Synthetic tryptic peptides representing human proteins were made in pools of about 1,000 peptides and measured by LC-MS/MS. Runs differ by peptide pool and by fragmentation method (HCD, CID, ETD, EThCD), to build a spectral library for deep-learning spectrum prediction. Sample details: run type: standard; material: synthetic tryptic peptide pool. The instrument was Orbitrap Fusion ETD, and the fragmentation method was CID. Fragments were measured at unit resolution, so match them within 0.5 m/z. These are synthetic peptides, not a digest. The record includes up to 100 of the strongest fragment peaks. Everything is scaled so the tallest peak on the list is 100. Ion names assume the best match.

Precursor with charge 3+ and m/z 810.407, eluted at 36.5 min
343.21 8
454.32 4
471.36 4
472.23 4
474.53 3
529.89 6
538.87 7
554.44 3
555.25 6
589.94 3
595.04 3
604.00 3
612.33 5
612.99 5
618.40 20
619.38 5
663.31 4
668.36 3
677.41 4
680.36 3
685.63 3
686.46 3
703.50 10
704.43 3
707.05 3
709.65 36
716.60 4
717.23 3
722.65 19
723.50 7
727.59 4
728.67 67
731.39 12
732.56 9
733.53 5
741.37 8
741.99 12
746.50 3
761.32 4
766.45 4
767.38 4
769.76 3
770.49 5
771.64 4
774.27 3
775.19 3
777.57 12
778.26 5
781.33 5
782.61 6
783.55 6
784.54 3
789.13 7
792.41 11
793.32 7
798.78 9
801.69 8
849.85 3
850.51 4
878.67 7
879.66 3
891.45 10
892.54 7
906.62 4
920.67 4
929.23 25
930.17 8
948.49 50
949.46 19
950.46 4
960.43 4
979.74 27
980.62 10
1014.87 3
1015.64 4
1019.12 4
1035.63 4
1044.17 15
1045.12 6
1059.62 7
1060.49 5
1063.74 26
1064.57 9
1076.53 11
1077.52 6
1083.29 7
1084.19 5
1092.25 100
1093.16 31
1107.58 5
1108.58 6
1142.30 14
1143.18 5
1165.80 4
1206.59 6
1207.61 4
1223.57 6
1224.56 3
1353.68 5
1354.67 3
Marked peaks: y3 (343.21); y4 (471.36); y5 (618.40); y6 (731.39); y7 (891.45); y8 (948.49); y9 (1076.53); y10 (1223.57); y10^2 (612.33); y15^2 (929.23); y16^2 (979.74); y18^2 (1063.74); y18^3 (709.65); y19^2 (1092.25); y19^3 (728.67); y20^3 (777.57); b10 (1059.62); b11 (1206.59); b12 (1353.68); b18^2 (1044.17); b20^2 (1142.30); b13^2 or y12-H2O^2 (741.37); y5 M+1 (619.38); y7 M+1 (892.54); y8 M+1 (949.46); b10 M+1 (1060.49); y9 M+1 (1077.52); b11 M+1 (1207.61); y10 M+1 (1224.56); b12 M+1 (1354.67)
Best candidate: VFGPATTQKEFFQGC[Carbamidomethyl]IM[Oxidation]QPVK (prob. 0.99)
PTMs: carbamidomethylation on C15 and oxidation on M17 | Molecular formula: C110H169N27O31S2 | Calculated mass: 2428.1919 Da | Cleavages seen: 15 of 20 | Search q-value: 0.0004 | Observed mass: 2428.199 Da | Order not shown by the fragments: P4-A5, T7-E10, P19-V20